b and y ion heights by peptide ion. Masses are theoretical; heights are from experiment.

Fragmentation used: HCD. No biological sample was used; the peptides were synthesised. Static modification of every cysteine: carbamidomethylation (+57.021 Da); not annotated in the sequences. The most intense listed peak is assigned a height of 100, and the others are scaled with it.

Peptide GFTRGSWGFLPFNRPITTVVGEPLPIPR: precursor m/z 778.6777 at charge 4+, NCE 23
{175.119, 1} [y1+]
{205.097, 1} [b2+]
{241.658, 7} [y4++]
{272.172, 11} [y2+]
{298.200, 1} [y5++]
{346.726, 36} [y6++]
{385.256, 1} [y3+]
{411.248, 2} [y7++]
{439.758, 1} [y8++]
{462.246, 1} [b4+]
{482.309, 47} [y4+]
{489.293, 5} [y9++]
{498.738, 8} [b9++]
{555.280, 20} [b10++]
{589.351, 1} [y11++]
{595.393, 5} [y5+]
{603.806, 2} [b11++]
{668.386, 1} [y18+++]
{677.341, 1} [b12++]
{679.355, 2} [b18+++]
{692.445, 100} [y6+]
{712.378, 1} [b19+++]
{745.401, 3} [b20+++]
{764.408, 2} [b21+++]
{792.379, 1} [b7+]
{807.422, 1} [b22+++]
{812.413, 4} [b14++]
{821.488, 9} [y7+]
{839.773, 2} [b23+++]
{849.400, 3} [b8+]
{877.467, 1} [b24+++]
{878.509, 43} [y8+]
{880.015, 1} [y16++]
{917.481, 4} [b16++]
{953.549, 1} [y17++]
{968.005, 5} [b17++]
{977.578, 15} [y9+]
{996.469, 15} [b9+]
{1002.075, 33} [y18++]
{1018.529, 19} [b18++]
{1058.618, 1} [y19++]
{1068.063, 51} [b19++]
{1076.646, 1} [y10+]
{1109.553, 18} [b10+]
{1117.597, 15} [b20++]
{1146.108, 15} [b21++]
{1210.629, 32} [b22++]
{1315.698, 3} [b24++]

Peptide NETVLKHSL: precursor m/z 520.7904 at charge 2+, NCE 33
{110.071, 12} [imm H]
{132.102, 7} [y1+]
{219.134, 33} [y2+]
{244.093, 82} [b2+]
{299.190, 3} [y5++]
{345.140, 22} [b3+]
{348.724, 6} [y6++]
{356.193, 100} [y3+]
{399.248, 21} [y7++]
{411.727, 4} [b7++]
{444.209, 6} [b4+]
{455.243, 16} [b8++]
{463.769, 14} [y8++]
{484.288, 43} [y4+]
{557.293, 2} [b5+]
{597.372, 62} [y5+]
{696.440, 42} [y6+]
{797.488, 76} [y7+]
{822.447, 2} [b7+]
{926.531, 5} [y8+]

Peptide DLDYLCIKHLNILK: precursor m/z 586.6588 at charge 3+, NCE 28
{147.113, 3} [y1+]
{229.118, 17} [b2+]
{260.197, 4} [y2+]
{344.145, 8} [b3+]
{369.237, 1} [y6++]
{373.281, 1} [y3+]
{433.285, 1} [y7++]
{487.324, 2} [y4+]
{489.827, 1} [y8++]
{507.209, 1} [b4+]
{569.842, 11} [y9++]
{579.784, 1} [b9++]
{600.408, 2} [y5+]
{620.293, 1} [b5+]
{626.384, 17} [y10++]
{636.326, 2} [b10++]
{707.916, 28} [y11++]
{737.467, 5} [y6+]
{749.890, 1} [b12++]
{765.429, 100} [y12++]
{806.432, 1} [b13++]
{821.971, 1} [y13++]
{865.562, 3} [y7+]
{978.646, 2} [y8+]
{1138.677, 2} [y9+]
{1158.561, 1} [b9+]
{1251.761, 1} [y10+]
{1271.645, 1} [b10+]

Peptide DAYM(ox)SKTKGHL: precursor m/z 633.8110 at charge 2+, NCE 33
{187.071, 22} [b2+]
{269.161, 46} [y2+]
{326.182, 42} [y3+]
{350.135, 71} [b3+]
{454.277, 16} [y4+]
{459.247, 42} [y8++]
{497.170, 18} [b4+]
{540.779, 100} [y9++]
{555.325, 38} [y5+]
{568.264, 89} [b10++]
{576.298, 46} [y10++]
{683.420, 20} [y6+]
{770.452, 84} [y7+]
{917.487, 31} [y8+]
{998.461, 13} [b9+]
{1080.551, 6} [y9+]

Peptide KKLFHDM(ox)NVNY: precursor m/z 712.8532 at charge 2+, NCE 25
{182.081, 8} [y1+]
{257.197, 3} [b2+]
{296.124, 22} [y2+]
{370.281, 5} [b3+]
{515.761, 9} [b8++]
{517.350, 11} [b4+]
{565.295, 56} [b9++]
{622.316, 100} [b10++]
{648.806, 4} [y10++]
{654.409, 11} [b5+]
{769.436, 12} [b6+]
{908.357, 4} [y7+]
{1030.514, 4} [b8+]
{1055.425, 5} [y8+]
{1129.582, 24} [b9+]
{1168.509, 6} [y9+]

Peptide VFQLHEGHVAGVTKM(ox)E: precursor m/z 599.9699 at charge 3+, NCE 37
{148.060, 5} [y1+]
{247.144, 47} [b2+]
{295.096, 100} [y2+]
{375.203, 55} [b3+]
{423.191, 52} [y3+]
{474.738, 75} [b8++]
{488.287, 5} [b4+]
{524.238, 42} [y4+]
{559.791, 6} [b10++]
{588.301, 19} [b11++]
{623.307, 5} [y5+]
{625.346, 6} [b5+]
{655.812, 16} [y12++]
{680.328, 45} [y6+]
{688.359, 17} [b13++]
{712.354, 15} [y13++]
{751.365, 52} [y7+]
{754.388, 14} [b6+]
{776.383, 6} [y14++]
{811.410, 25} [b7+]
{850.434, 19} [y8+]
{948.469, 59} [b8+]
{1044.514, 7} [y10+]
{1175.596, 8} [b11+]

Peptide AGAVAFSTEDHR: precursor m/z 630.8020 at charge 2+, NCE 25
{129.066, 2} [b2+]
{175.119, 5} [y1+]
{200.103, 34} [b3+]
{299.171, 34} [b4+]
{312.178, 29} [y2+]
{370.208, 32} [b5+]
{372.667, 1} [y6++]
{427.205, 7} [y3+]
{446.201, 3} [y7++]
{481.720, 25} [y8++]
{517.277, 15} [b6+]
{531.254, 32} [y9++]
{556.247, 9} [y4+]
{566.773, 17} [y10++]
{595.283, 10} [y11++]
{604.309, 4} [b7+]
{657.295, 22} [y5+]
{744.327, 67} [y6+]
{834.399, 1} [b9+]
{891.396, 95} [y7+]
{949.426, 4} [b10+]
{962.433, 100} [y8+]
{1061.501, 7} [y9+]
{1086.485, 3} [b11+]
{1132.538, 1} [y10+]

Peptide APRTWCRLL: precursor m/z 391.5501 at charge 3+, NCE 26
{132.102, 2} [y1+]
{169.097, 1} [b2+]
{245.186, 1} [y2+]
{281.163, 1} [y4++]
{306.666, 1} [b5++]
{374.202, 1} [y5++]
{401.287, 3} [y3+]
{426.246, 1} [b4+]
{464.732, 4} [b7++]
{502.777, 13} [y7++]
{521.274, 2} [b8++]
{551.303, 100} [y8++]
{561.318, 11} [y4+]
{612.325, 1} [b5+]
{747.397, 1} [y5+]
{848.445, 1} [y6+]